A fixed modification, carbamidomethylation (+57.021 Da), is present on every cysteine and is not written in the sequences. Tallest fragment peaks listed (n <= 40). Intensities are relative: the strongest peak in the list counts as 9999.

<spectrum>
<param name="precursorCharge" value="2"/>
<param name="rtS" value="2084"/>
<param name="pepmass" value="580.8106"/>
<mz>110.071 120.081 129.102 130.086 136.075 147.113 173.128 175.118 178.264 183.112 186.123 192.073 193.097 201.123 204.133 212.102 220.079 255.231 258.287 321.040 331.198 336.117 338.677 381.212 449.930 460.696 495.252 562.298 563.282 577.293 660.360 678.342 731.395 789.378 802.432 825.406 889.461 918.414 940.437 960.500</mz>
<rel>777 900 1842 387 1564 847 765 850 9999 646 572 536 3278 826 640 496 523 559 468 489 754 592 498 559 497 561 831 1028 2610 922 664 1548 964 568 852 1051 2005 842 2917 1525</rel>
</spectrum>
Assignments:
147.113 y1
331.198 y3
660.360 y6
731.395 y7
802.432 y8
889.461 y9
960.500 y10
201.123 b2
129.102 y1-H2O
130.086 y1-NH3
183.112 b2-H2O
173.128 a2
Putative IDs:
  LSASAASELSPK (99%)
Monoisotopic mass: 1159.6085 Da | Precursor mass error: -1.6 ppm | Cleavages seen: 7 of 11 | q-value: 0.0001 | Observed mass: 1159.607 Da

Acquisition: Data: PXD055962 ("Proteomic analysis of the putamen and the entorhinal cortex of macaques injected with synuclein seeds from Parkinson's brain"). Sample conditions: organism: Papio (baboon). Cleaved with trypsin. Acquisition details: instrument Orbitrap Fusion Lumos, fragmentation HCD.